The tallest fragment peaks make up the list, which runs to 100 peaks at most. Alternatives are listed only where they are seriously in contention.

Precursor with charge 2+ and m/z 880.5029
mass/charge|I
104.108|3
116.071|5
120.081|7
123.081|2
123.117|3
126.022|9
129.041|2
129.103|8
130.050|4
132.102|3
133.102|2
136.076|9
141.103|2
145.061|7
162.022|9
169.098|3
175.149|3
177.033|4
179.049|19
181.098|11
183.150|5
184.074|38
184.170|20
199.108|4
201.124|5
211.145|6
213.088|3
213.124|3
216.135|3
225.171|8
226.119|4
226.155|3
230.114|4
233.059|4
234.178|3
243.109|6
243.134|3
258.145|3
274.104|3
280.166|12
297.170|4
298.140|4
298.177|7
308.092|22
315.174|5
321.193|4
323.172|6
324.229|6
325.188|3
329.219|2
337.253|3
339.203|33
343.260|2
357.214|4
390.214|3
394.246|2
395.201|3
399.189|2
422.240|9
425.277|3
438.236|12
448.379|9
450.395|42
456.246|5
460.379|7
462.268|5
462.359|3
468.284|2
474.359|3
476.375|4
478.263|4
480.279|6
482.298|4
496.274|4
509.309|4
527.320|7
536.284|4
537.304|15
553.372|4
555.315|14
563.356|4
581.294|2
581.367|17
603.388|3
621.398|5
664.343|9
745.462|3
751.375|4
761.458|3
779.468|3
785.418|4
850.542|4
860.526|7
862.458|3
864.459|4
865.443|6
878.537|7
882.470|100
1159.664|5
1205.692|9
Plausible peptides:
  TGVPTVPLLPPQVNQSL (90%)
PTMs: none; Calculated monoisotopic mass: 1758.9880 Da; Mass error: +1.9 ppm; Intensity explained: 36%; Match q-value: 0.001
Annotated peaks:
y1: 132.102
y2-H2O: 201.124
b3: 258.145
int. VPT-H2O: 280.166
int. VPT: 298.177
int. PPQ: 323.172
int. PLL: 324.229
int. PQV: 325.188
int. PPQV: 422.240
b5-H2O: 438.236
b5: 456.246
a6: 527.320
int. PPQVN: 536.284
b6-H2O: 537.304
b6: 555.315
int. PTVPLL: 621.398
int. PPQVNQ: 664.343
y7: 785.418
a9: 850.542
b9-H2O: 860.526
y8-H2O: 864.459
y8-NH3: 865.443
b9: 878.537
y8: 882.470
y11: 1205.692

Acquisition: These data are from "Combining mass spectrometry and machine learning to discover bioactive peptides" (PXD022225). The analysed material came from Mus musculus. The sample: material: liver; strain: C57BL/KS; genotype: Lepr db/+; health: lean control; time: age 15 weeks. The peptides went into the measurement without being digested by a protease. Fragmentation method: HCD.